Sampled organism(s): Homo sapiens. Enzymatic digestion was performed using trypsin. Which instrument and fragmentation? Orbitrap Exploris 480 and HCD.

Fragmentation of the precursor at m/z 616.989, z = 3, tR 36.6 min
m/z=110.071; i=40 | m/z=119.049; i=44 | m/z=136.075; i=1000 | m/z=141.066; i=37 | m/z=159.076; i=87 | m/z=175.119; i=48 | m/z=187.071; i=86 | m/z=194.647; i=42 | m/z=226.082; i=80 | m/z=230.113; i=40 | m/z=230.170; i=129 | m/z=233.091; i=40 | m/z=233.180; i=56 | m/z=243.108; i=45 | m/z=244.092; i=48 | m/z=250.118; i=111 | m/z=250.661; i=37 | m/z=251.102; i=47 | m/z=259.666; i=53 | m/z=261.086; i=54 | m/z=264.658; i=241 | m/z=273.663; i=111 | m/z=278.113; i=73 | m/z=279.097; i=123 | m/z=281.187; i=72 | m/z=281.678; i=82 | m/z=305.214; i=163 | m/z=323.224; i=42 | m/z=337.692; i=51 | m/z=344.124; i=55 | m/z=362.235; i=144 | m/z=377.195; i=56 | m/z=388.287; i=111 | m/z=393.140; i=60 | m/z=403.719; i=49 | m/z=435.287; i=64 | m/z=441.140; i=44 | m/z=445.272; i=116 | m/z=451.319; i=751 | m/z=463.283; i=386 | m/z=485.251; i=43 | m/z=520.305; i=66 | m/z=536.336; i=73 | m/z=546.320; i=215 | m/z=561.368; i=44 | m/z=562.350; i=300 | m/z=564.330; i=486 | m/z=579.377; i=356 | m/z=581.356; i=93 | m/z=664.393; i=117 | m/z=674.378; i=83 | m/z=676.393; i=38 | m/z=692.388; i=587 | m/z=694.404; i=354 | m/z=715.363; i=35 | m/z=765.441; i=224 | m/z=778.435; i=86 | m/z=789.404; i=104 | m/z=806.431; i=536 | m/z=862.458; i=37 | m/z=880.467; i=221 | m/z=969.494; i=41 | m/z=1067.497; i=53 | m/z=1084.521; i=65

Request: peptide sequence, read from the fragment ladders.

Charge 3+ and m/z 616.989 put the neutral mass of the precursor at 1847.945 Da.

y series | from C-terminus | start H2O + H+ (19.018):
y1 451.319: +432.301 = K(+304.21)
y2 579.377: +128.058 = Q
y3 694.404: +115.027 = D
y4 765.441: +71.037 = A
y5 880.467: +115.026 = D
Gap between the last y ion and the whole peptide (MH+): 968.49 = a stretch that the mass alone does not identify

Beginning at a proton (1.007), read the b ions from the N-terminus:
b1 362.235: +361.228 = G with the terminal +304.21
b2 463.283: +101.048 = T
b3 564.330: +101.047 = T
b4 692.388: +128.058 = Q
b5 806.431: +114.043 = N
b6 969.494: +163.063 = Y
b7 1084.521: +115.027 = D

The spectrum is assigned to (tmtpro)-GTTQNYDADQK(tmtpro), calculated mass 1847.951 Da.

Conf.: 99%
What each peak is:
immonium Y 136.075
internal-DA-CO 159.076
internal-DA 187.071
internal-TQ 230.113
internal-QN 243.108
internal-DQ 244.092
internal-NY-CO 250.118
internal-YD-CO 251.102
internal-NY 278.113
internal-YD 279.097
y2-NH3++ 281.678
intact tag 305.214
b1+ 362.235
internal-NYD 393.140
a2+ 435.287
b2-H2O+ 445.272
y1+ 451.319
b2+ 463.283
a3+ 536.336
b3-H2O+ 546.320
y2-H2O+ 561.368
y2-NH3+ 562.350
b3+ 564.330
y2+ 579.377
a4+ 664.393
b4-H2O+ 674.378
y3-H2O+ 676.393
b4+ 692.388
y3+ 694.404
y4+ 765.441
a5+ 778.435
b5-NH3+ 789.404
b5+ 806.431
y5-H2O+ 862.458
y5+ 880.467
b6+ 969.494
b7-NH3+ 1067.497
b7+ 1084.521